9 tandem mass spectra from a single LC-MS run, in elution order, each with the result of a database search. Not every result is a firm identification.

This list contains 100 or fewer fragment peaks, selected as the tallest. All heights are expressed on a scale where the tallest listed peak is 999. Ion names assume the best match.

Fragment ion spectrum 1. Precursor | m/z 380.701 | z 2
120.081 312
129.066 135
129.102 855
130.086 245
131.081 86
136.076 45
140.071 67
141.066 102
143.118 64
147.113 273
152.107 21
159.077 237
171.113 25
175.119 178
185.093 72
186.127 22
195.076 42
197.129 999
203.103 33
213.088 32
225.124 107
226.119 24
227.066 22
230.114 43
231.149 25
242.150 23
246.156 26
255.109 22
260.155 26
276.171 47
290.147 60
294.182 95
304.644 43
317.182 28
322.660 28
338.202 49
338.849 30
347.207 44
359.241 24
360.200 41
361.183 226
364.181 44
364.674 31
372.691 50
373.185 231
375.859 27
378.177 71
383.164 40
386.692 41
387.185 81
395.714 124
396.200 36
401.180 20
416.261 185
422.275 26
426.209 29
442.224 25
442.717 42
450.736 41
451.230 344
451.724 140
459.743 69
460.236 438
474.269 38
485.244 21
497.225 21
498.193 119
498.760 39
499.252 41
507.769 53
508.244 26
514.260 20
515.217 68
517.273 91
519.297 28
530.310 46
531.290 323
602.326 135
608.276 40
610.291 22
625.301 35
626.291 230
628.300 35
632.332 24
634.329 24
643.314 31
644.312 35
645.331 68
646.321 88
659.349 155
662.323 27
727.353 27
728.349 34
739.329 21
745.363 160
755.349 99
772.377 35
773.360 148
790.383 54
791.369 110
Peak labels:
| m/z | ion |
|---|---|
| 531.290 | y4 |
| 159.077 | b2 |
| 416.261 | y3 |
| 175.119 | y1 |
| 602.326 | y5 |
| 141.066 | b2-H2O |
| 131.081 | a2 |
| 230.114 | b3 |
| 514.260 | y4-NH3 |
Hits:
1) ASADLQR | 0.35
2) QTDGLAR | 0.25

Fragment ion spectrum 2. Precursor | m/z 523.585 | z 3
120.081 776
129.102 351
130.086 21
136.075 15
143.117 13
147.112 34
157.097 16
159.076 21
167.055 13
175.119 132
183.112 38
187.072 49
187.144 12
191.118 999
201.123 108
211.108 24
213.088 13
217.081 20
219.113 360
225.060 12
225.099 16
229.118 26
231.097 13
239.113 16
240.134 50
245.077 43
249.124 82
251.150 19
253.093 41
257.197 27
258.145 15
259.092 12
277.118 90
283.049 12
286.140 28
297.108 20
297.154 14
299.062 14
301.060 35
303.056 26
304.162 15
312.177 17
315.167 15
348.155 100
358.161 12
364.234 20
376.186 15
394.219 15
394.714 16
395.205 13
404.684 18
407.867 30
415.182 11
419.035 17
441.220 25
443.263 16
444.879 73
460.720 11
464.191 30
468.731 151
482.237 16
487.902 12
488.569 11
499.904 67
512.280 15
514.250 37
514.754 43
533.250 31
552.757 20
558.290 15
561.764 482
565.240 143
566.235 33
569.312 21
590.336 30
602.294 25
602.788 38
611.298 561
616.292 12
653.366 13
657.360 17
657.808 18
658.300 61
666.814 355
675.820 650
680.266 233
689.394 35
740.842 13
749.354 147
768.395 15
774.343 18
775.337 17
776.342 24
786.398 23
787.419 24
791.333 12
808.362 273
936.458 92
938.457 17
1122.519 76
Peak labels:
| m/z | ion |
|---|---|
| 191.118 | a2 |
| 120.081 | imm(F) |
| 675.820 | y11 2+ |
| 611.298 | y10 2+ |
| 561.764 | y9 2+ |
| 219.113 | b2 |
| 666.814 | y11-H2O 2+ |
| 129.102 | int(VG-CO) |
| 808.362 | y6 |
| 680.266 | y5 |
| 468.731 | y7 2+ |
| 749.354 | y12 2+ |
| 565.240 | y4 |
| 175.119 | y1 |
| 201.123 | int(EV-CO) |
| 348.155 | b3 |
| 936.458 | y7 |
| 277.118 | int(FE) |
| 249.124 | int(FE-CO) |
| 1122.519 | y9 |
| 499.904 | y12 3+ |
| 240.134 | int(EK-H2O) |
| 187.072 | int(GE) |
| 602.788 | y10-NH3 2+ |
| 533.250 | y8 2+ |
| 407.867 | y10 3+ |
| 464.191 | y3 |
| 286.140 | int(EVG) |
| 257.197 | int(KK) |
| 229.118 | int(EV) |
| 602.294 | y10-H2O 2+ |
| 211.108 | int(EV-H2O) |
| 159.076 | int(GE-CO) |
| 217.081 | int(DT) |
| 552.757 | y9-H2O 2+ |
| 404.684 | y6 2+ |
| 157.097 | int(VG) |
| 443.263 | int(GEKK) |
| 315.167 | int(GEK) |
| 258.145 | int(EK) |
| 304.162 | y2 |
| 376.186 | int(FEV) |
| 297.154 | int(GEK-H2O) |
| 740.842 | y12-NH3 2+ |
| 791.333 | y6-NH3 |
| 415.182 | int(EVGE) |
Hits:
1) AFEVGEKKDTC[+57.0215]ER | 0.99
Modifications: carbamidomethylation on C11
Intensity explained: 85%

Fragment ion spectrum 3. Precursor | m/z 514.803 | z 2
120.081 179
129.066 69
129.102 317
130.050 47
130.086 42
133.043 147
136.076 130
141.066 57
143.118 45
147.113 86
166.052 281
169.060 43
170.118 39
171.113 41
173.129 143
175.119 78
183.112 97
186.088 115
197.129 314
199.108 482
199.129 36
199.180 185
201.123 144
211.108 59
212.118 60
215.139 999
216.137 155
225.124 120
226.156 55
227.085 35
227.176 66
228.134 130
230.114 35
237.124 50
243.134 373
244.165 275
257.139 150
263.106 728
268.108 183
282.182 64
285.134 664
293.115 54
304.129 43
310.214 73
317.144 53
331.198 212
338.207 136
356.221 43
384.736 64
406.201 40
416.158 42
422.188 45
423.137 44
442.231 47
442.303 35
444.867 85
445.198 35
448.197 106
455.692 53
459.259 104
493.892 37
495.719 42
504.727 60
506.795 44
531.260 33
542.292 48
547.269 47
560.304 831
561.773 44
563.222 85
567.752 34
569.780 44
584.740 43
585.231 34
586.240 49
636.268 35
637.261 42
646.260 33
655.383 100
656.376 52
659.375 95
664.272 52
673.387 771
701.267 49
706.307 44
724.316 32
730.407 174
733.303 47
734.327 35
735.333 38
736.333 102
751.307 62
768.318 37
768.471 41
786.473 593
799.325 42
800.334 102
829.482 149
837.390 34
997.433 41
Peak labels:
| m/z | ion |
|---|---|
| 215.139 | a2 |
| 560.304 | y5 |
| 673.387 | y6 |
| 786.473 | y7 |
| 243.134 | b2 |
| 129.102 | y1-H2O |
| 244.165 | y2 |
| 331.198 | y3 |
| 338.207 | b3-H2O |
| 225.124 | b2-H2O |
| 459.259 | y4 |
| 655.383 | y6-H2O |
| 147.113 | y1 |
| 384.736 | y7-H2O 2+ |
| 226.156 | y2-H2O |
| 317.144 | int(TQS) |
| 542.292 | y5-H2O |
| 442.231 | y4-NH3 |
| 356.221 | b3 |
| 130.086 | y1-NH3 |
Hits:
1) EIILTQSPK | 0.99
Modifications: none
Intensity explained: 41%

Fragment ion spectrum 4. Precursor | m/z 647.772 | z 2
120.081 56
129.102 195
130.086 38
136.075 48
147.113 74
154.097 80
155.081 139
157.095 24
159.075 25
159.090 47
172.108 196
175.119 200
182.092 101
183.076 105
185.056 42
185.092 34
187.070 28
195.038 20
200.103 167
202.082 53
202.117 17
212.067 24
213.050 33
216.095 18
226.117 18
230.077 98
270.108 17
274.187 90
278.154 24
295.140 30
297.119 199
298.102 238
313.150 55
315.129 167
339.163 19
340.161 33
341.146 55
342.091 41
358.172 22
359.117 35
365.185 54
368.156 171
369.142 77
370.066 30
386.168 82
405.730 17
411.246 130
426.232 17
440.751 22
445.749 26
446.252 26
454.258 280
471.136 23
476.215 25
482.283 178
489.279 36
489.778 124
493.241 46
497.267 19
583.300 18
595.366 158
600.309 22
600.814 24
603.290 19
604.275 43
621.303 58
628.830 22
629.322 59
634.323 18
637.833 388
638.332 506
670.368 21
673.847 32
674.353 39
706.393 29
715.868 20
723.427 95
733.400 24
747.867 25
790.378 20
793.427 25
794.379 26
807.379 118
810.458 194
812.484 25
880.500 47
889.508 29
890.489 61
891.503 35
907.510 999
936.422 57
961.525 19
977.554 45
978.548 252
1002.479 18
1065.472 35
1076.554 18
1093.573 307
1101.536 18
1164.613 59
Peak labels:
| m/z | ion |
|---|---|
| 129.102 | y1-H2O |
| 807.379 | y6 |
| 230.077 | b2 |
| 147.113 | y1 |
| 621.303 | y5 |
| 936.422 | y7 |
| 365.185 | y3 |
| 202.082 | a2 |
| 159.090 | imm(W) |
| 493.241 | y4 |
| 604.275 | y5-NH3 |
| 342.091 | b3-NH3 |
| 130.086 | y1-NH3 |
| 359.117 | b3 |
| 1065.472 | y8 |
| 213.050 | b2-NH3 |
| 476.215 | y4-NH3 |
| 212.067 | b2-H2O |
| 278.154 | y2 |
| 471.136 | b4-NH3 |
| 603.290 | y5-H2O |
Hits:
1) DNEEWQQSMK | 0.90
Modifications: none
Intensity explained: 14%

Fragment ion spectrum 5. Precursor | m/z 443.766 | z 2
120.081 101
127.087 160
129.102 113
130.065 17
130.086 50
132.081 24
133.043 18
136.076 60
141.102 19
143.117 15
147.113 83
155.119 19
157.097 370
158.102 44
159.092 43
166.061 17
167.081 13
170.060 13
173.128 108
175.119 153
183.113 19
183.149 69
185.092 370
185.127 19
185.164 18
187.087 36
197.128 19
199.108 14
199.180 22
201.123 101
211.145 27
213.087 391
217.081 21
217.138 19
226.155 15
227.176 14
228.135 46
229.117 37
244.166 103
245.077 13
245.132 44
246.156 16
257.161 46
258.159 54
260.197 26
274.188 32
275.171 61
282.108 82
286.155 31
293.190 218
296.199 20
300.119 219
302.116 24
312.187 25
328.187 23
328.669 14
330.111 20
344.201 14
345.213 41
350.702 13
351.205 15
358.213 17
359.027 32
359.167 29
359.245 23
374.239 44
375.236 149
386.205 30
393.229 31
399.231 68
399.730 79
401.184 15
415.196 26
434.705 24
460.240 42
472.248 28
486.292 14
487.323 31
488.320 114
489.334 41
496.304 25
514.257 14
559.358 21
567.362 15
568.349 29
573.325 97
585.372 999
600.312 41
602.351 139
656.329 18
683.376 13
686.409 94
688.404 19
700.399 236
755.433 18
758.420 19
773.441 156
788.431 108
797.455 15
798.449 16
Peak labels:
| m/z | ion |
|---|---|
| 773.441 | y7 |
| 129.102 | y1-H2O |
| 173.128 | a2 |
| 244.166 | y2 |
| 201.123 | b2 |
| 573.325 | y5 |
| 686.409 | y6 |
| 147.113 | y1 |
| 130.086 | y1-NH3 |
| 460.240 | y4 |
| 345.213 | y3 |
| 328.187 | y3-NH3 |
| 296.199 | b3-H2O |
| 183.113 | b2-H2O |
| 755.433 | y7-H2O |
| 226.155 | y2-H2O |
Hits:
1) LSIIDTPK | 0.90
Modifications: none
Intensity explained: 16%

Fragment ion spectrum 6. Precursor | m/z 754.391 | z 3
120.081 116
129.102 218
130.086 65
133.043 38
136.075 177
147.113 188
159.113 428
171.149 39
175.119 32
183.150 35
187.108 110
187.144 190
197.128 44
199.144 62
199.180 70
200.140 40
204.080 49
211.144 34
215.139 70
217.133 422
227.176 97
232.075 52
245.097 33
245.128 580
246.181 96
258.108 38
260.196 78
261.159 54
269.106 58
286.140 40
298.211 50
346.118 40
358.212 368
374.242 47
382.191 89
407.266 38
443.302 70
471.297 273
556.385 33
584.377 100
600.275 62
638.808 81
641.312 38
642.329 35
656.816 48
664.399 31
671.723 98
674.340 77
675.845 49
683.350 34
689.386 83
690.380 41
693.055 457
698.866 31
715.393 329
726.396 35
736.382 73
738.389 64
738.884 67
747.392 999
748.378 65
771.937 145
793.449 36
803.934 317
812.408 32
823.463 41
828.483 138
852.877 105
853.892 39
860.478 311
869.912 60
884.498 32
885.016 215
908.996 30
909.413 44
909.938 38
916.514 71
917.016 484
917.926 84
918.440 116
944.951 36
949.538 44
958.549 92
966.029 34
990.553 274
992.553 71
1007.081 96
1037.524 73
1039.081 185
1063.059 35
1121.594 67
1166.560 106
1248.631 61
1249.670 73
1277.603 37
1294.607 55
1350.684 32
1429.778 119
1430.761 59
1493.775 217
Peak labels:
| m/z | ion |
|---|---|
| 129.102 | y1-H2O |
| 187.144 | y3 2+ |
| 147.113 | y1 |
| 136.075 | imm(Y) |
| 852.877 | b14 2+ |
| 260.196 | y2 |
| 748.378 | prec-H2O 3+ |
| 130.086 | y1-NH3 |
| 600.275 | b10 2+ |
| 1294.607 | b11-H2O |
| 656.816 | b11 2+ |
| 949.538 | y8 |
| 944.951 | b16 2+ |
Hits:
1) HENYRETPTALYNDIALLK | 0.90
Modifications: none
Intensity explained: 11%
Apparently also in the isolation window: TLQEDEEASVFLK [z=2] - b2 215.139, y3 407.266, y6 664.399, y7 793.449, y10 1166.560

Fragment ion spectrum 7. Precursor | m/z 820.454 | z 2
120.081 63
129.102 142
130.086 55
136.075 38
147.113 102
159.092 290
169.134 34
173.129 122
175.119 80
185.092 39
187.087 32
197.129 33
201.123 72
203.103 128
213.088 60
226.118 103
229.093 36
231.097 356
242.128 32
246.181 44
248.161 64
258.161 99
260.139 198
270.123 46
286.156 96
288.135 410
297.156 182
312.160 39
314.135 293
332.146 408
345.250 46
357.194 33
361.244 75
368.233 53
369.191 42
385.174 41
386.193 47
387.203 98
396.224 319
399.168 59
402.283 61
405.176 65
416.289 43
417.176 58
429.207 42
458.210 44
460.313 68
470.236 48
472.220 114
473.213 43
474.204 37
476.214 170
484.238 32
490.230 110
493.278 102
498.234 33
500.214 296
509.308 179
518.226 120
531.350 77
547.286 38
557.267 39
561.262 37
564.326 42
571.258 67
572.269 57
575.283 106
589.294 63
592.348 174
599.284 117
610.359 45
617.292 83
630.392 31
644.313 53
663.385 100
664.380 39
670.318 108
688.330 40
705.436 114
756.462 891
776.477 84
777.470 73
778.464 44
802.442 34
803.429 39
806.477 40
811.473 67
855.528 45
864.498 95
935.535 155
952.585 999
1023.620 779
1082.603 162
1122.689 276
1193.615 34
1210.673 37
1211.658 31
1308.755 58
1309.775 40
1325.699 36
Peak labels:
| m/z | ion |
|---|---|
| 952.585 | y9 |
| 756.462 | y7 |
| 1023.620 | y10 |
| 288.135 | int(TW) |
| 332.146 | b3 |
| 231.097 | b2 |
| 396.224 | int(VPQA) |
| 500.214 | b4-H2O |
| 314.135 | b3-H2O |
| 159.092 | imm(W) |
| 1122.689 | y11 |
| 260.139 | int(TW-CO) |
| 297.156 | int(PQA) |
| 509.308 | int(PQAVI) |
| 592.348 | int(PVPQAV) |
| 129.102 | y1-H2O |
| 203.103 | a2 |
| 518.226 | b4 |
| 599.284 | b5-H2O |
| 490.230 | a4 |
| 670.318 | b6-H2O |
| 226.118 | int(PQ) |
| 147.113 | y1 |
| 493.278 | int(PVPQA) |
| 258.161 | int(WV-CO) |
| 387.203 | int(TWV) |
| 286.156 | int(WV) |
| 617.292 | b5 |
| 531.350 | y5 |
| 361.244 | y3 |
| 460.313 | y4 |
| 248.161 | y2 |
| 589.294 | a5 |
| 213.088 | b2-H2O |
| 399.168 | int(ETW-H2O) |
| 417.176 | int(ETW) |
| 130.086 | y1-NH3 |
| 270.123 | int(TW-H2O) |
| 610.359 | int(PQAVIT) |
| 855.528 | y8 |
| 369.191 | int(TWV-H2O) |
| 688.330 | b6 |
| 169.134 | int(PV-CO) |
| 197.129 | int(PV) |
| 357.194 | int(WVA) |
Hits:
1) TETWVAPVPQAVITK | 0.99
Modifications: none
Intensity explained: 72%

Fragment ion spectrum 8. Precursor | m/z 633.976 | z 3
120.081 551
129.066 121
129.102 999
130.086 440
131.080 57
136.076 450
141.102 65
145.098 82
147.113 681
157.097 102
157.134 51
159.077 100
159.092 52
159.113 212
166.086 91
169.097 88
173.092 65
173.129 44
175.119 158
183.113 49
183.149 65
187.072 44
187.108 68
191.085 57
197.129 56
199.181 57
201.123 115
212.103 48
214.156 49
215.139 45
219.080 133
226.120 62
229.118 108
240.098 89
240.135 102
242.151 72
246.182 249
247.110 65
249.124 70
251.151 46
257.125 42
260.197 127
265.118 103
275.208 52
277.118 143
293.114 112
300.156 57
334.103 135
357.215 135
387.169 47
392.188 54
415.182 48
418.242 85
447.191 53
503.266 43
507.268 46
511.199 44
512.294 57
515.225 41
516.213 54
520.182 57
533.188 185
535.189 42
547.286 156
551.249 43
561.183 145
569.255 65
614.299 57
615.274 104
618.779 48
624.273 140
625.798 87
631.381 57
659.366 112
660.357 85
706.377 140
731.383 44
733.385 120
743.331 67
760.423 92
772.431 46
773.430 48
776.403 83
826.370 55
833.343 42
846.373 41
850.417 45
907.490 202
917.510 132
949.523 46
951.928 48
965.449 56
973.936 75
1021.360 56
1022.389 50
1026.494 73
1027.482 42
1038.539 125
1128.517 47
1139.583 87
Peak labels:
| m/z | ion |
|---|---|
| 129.102 | y1-H2O |
| 147.113 | y1 |
| 120.081 | imm(F) |
| 130.086 | y1-NH3 |
| 907.490 | y7 |
| 1038.539 | y8 |
| 615.274 | b5-NH3 |
| 760.423 | y6 |
| 240.098 | b2-NH3 |
| 1139.583 | y9 |
| 743.331 | b6-H2O |
| 614.299 | b5-H2O |
| 631.381 | y5 |
| 516.213 | b4-NH3 |
| 275.208 | y2 |
| 387.169 | b3-NH3 |
| 257.125 | b2 |
| 515.225 | b4-H2O |
Hits:
1) QQFEVETMFEDQIKK | 0.99
Modifications: none
Intensity explained: 35%

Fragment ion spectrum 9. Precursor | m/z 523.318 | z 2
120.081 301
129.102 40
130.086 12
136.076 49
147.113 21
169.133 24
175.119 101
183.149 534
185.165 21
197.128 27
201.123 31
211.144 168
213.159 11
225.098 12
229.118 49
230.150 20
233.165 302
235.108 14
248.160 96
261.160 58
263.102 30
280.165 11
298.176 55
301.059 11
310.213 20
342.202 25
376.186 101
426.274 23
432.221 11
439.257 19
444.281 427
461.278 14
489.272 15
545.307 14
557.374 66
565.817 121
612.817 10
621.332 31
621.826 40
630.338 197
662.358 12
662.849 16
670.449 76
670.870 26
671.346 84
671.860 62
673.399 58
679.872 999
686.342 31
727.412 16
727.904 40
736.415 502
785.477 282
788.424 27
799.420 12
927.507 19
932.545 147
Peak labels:
| m/z | ion |
|---|---|
| 444.281 | y4 |
| 233.165 | a2 |
| 120.081 | imm(F) |
| 785.477 | y7 |
| 932.545 | y8 |
| 376.186 | b3 |
| 248.160 | y2 |
| 670.449 | y6 |
| 261.160 | b2 |
| 298.176 | int(PVT) |
| 129.102 | y1-H2O |
| 342.202 | int(DLL) |
| 426.274 | y4-H2O |
| 147.113 | y1 |
| 230.150 | y2-H2O |
| 310.213 | int(LPV) |
| 439.257 | int(DLLP) |
| 489.272 | b4 |
| 461.278 | a4 |
| 130.086 | y1-NH3 |
| 280.165 | int(PVT-H2O) |
Hits:
1) IFDLLPVTK | 0.99
Modifications: none
Intensity explained: 37%

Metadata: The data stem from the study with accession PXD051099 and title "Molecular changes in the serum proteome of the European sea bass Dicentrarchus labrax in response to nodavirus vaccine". The sample under study is from Dicentrarchus labrax. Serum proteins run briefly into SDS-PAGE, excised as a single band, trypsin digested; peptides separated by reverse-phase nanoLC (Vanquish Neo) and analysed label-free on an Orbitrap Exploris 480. Digestion: trypsin. Tandem mass spectra were obtained on Orbitrap Exploris 480.